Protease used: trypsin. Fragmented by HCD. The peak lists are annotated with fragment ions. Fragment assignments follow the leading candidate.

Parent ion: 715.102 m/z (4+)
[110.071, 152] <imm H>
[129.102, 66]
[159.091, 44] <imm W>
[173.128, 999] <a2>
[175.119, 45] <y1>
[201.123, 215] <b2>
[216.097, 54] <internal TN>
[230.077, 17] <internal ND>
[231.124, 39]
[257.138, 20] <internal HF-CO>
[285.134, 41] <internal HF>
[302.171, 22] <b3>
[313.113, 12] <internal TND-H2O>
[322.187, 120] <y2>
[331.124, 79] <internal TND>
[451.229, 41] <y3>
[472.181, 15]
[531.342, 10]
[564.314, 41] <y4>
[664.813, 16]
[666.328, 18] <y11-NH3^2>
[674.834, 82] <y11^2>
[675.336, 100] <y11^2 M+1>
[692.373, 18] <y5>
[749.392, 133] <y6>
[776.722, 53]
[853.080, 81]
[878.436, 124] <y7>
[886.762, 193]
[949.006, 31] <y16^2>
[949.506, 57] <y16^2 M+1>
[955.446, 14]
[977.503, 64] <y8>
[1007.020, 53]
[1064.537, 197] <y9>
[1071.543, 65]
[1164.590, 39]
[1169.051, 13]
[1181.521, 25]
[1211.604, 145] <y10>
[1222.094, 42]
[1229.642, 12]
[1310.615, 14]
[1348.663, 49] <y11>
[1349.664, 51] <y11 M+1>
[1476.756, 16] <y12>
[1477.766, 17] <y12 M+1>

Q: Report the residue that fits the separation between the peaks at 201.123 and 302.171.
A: The interval measures 101.048 and matches threonine (T), residue mass 101.048.

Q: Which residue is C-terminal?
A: R, that is, arginine.

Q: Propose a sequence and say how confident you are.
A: SLTNDWEDHLAVKHFSVEGQLEFR - 99%

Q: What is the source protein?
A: Heat shock protein HSP 90-alpha (HSP90AA1, P07900), residues 315 to 338 (not unique: other genes encoding it, 1).

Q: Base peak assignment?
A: The peak at m/z 173.128 is a2: the first 2 residues (SL), charge 1+, minus CO.

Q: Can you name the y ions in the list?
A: y1, y2, y3, y4, y5, y6, y7, y8, y9, y10, y11, y12 and y16.

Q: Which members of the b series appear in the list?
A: b2 and b3.